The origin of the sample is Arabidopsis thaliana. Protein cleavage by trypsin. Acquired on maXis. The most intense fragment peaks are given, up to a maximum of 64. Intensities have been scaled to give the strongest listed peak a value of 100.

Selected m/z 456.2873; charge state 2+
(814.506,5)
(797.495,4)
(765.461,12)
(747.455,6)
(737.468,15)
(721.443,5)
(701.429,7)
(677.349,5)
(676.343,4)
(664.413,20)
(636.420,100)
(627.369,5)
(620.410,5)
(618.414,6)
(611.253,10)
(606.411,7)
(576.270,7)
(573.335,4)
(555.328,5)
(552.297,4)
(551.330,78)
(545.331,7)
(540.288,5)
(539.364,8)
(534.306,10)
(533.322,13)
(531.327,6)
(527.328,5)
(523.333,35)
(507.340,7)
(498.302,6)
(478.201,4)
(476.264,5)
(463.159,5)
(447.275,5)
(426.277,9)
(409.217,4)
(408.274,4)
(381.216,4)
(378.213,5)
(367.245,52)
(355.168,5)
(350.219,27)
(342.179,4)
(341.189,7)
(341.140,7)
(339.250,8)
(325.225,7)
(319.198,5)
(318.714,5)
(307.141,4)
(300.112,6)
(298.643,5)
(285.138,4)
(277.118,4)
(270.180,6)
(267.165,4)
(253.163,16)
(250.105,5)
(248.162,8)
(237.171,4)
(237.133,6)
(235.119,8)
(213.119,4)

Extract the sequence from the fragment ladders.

Given a precursor m/z of 456.2873 and a charge of 2+, the neutral mass equals 910.560 Da.

y fragments, read from the C-terminus, starting with one water and one proton (19.018):
y2 248.162: +229.144 = tentatively K + T, order unknown
y ion 545.331: +297.169 = an unassigned stretch
y ion 701.429: +156.098 = R
y ion 814.506: +113.077 = L/I
Going from the last y ion to the whole peptide (MH+): 97.06 = P

We read the b series from the N-terminus, starting from a proton (1.007):
b ion 367.245: +366.238 = an unassigned stretch
b ion 551.330: +184.085 = tentatively P + S, order unknown
b ion 664.413: +113.083 = L/I
b ion 765.461: +101.048 = T
Going from the last b ion to the whole peptide (MH+ minus water): 128.10 = K

Sequence with mass gaps: PLR<gap 184.085>LTK. L is written for L/I.

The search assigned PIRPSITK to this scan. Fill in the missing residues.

- PS: calculated 184.085, observed 184.085
Its calculated mass is 910.560 Da, and the precursor gives 910.560.

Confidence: 99%
Peak labels: 248.162: y2 | 267.165: b5-H2O 2+ | 339.250: a3 | 350.219: b3-NH3 | 367.245: b3 | 523.333: a5 | 533.322: b5-H2O | 534.306: b5-NH3 | 545.331: y5 | 551.330: b5 | 636.420: a6 | 664.413: b6 | 701.429: y6 | 737.468: a7 | 747.455: b7-H2O | 765.461: b7 | 814.506: y7